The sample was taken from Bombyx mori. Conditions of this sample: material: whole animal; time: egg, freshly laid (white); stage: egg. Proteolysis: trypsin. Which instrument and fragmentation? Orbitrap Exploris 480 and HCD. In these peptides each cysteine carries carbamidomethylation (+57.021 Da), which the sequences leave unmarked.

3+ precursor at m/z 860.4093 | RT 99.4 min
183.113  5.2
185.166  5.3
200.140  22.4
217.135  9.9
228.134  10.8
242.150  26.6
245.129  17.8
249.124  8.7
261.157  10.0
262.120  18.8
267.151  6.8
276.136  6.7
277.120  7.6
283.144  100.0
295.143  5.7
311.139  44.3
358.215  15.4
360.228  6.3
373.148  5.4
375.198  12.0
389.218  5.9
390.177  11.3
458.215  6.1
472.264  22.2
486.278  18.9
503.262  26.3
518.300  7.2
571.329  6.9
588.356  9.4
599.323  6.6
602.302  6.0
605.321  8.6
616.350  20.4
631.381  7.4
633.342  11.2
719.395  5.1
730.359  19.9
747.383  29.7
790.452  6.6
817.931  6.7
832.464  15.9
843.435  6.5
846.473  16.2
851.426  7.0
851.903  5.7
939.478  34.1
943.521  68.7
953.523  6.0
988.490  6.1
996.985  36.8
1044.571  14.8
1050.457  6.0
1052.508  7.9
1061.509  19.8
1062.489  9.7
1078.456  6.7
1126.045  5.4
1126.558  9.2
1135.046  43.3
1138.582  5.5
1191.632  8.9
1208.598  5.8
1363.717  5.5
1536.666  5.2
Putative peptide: YFFEN[+0.9840]GADRDTAFTPSQLETIR
Confidence: 0.99
PTMs: deamidation on N5; Mass error: +3.3 ppm; Backbone bonds with an ion: 13 of 21; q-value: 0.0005; Residues whose order the peaks leave open: G6-D8, R9-D10, T11-A12, S16-Q17, E19-R22
Ion assignments:
ion	m/z
y4	518.300
y5	631.381
y7	846.473
y8	943.521
y8++	472.264
y9	1044.571
y10	1191.632
y12	1363.717
y14++	817.931
y17++	939.478
y18++	996.985
y19++	1061.509
y20++	1135.046
y21++	1208.598
b2	311.139
b3	458.215
y18-NH3++	988.490
y19-H2O++	1052.508
y20-H2O++	1126.045
a2	283.144
internal QL	242.150
internal FT	249.124
internal FF-CO	267.151
internal FE	277.120
internal FF	295.143